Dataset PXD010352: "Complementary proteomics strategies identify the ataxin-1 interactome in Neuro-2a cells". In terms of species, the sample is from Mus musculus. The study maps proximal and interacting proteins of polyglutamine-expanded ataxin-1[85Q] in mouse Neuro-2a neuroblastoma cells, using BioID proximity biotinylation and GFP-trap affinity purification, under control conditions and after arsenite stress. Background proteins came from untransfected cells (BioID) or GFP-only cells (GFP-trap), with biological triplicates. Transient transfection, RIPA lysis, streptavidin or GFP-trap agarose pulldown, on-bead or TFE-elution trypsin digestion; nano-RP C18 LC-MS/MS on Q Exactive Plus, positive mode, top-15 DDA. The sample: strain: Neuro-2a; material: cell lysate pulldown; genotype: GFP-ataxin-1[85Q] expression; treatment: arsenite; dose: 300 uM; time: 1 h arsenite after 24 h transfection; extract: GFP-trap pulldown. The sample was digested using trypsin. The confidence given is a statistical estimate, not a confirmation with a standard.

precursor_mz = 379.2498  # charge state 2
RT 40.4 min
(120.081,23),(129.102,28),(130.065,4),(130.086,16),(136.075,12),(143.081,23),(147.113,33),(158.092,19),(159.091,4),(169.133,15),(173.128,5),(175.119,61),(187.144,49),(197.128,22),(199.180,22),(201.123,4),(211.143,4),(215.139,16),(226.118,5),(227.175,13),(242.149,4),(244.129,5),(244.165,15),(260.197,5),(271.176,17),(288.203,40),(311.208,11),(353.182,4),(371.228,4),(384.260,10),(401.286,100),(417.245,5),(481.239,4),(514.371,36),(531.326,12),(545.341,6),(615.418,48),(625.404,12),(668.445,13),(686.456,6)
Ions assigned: 175.12 is y1; 288.20 is y2; 401.29 is y3; 514.37 is y4; 615.42 is y5; 686.46 is y6; 143.08 is b2; 244.13 is b3; 158.09 is y1-NH3; 271.18 is y2-NH3; 384.26 is y3-NH3; 668.45 is y6-H2O; 226.12 is b3-H2O; 187.14 is internal TI-CO; 197.13 is internal TI-H2O; 199.18 is internal II-CO; 215.14 is internal TI; 227.18 is internal II
Suggested sequence: AATIILR - very strong
Modified residues: none | Formula: C34H64N10O9 | Theoretical neutral mass: 756.4858 Da | Cleavages seen: 6 of 6 | Stretches of unproven order: none